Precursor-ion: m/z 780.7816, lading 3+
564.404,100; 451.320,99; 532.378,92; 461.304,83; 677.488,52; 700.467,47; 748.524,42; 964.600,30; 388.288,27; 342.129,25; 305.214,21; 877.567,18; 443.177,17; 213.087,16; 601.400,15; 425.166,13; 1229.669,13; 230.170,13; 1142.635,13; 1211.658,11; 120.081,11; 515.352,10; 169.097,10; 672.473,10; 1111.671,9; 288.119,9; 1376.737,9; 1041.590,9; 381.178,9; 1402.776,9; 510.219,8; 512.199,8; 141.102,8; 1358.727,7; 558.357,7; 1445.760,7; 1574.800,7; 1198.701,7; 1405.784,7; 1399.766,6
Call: VK[TMTpro]PAPDETSFSEALLK[TMTpro], very high
Modifications: a TMTpro tag on K2 and a TMTpro tag on K16 | Intensity explained: 81% | Bonds covered: 11 of 15 | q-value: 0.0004 | Measured neutral mass: 2339.323 Da
Peak assignments: {"imm. F": 120.08, "int(PA-CO)": 141.10, "int(PA)": 169.10, "int(PD)": 213.09, "int(SEA)": 288.12, "tag ion": 305.21, "int(PDE)": 342.13, "int(PAPD)": 381.18, "int(PDET)": 443.18, "y1": 451.32, "int(PAPDE)": 510.22, "b2-NH3": 515.35, "b2": 532.38, "y2": 564.40, "int(K[TMTpro]PA)": 601.40, "a4": 672.47, "y3": 677.49, "b4": 700.47, "y4": 748.52, "y5": 877.57, "y6": 964.60, "b7": 1041.59, "y7": 1111.67, "b8": 1142.64, "y8": 1198.70, "b9-H2O": 1211.66, "b9": 1229.67, "b10-H2O": 1358.73, "b10": 1376.74, "b11-H2O": 1445.76, "b12-H2O": 1574.80}

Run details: The sample was prepared from Rattus norvegicus. Digestion: trypsin. Analysis was carried out on Q Exactive HF.